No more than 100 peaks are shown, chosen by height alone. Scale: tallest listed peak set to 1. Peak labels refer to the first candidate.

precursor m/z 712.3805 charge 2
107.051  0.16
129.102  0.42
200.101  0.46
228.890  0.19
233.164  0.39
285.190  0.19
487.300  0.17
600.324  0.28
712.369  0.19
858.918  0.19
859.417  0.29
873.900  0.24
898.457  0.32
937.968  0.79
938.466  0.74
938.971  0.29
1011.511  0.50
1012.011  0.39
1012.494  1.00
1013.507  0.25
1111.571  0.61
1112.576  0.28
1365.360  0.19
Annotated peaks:
  898.457 y8
  1012.494 y9
  1111.571 y10
  200.101 b3
  1112.576 y10 iso1
Interpretation: GAAIVNTTSVTAYR, probability 90%
Calculated monoisotopic mass: 1422.7467 Da
Matched intensity: 31%
Protein: KR domain-containing protein (CPZ25_003845, A0A4P9C4X2)
Protein's organism: Eubacterium maltosivorans
Stretches of unproven order: G1-A3, T7-R14

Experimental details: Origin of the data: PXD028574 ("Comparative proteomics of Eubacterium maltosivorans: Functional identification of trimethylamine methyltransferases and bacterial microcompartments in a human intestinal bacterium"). Sample species: Eubacterium maltosivorans. Eubacterium maltosivorans, a human gut bacterium, was grown on different quaternary amines (carnitine, choline, betaine) and a further condition to identify proteins such as trimethylamine methyltransferases and bacterial microcompartment proteins involved in their degradation. Each condition was done in two biological replicates and analysed by shotgun proteomics. Conditions of this sample: material: cells; medium: basal medium with 2.5 g/L peptone and 2.5 g/L yeast extract; treatment: carnitine; dose: 20 mM; time: late exponential phase. Protease used: trypsin. The fragmentation method was HCD, and the measurements were made on Orbitrap Exploris 480.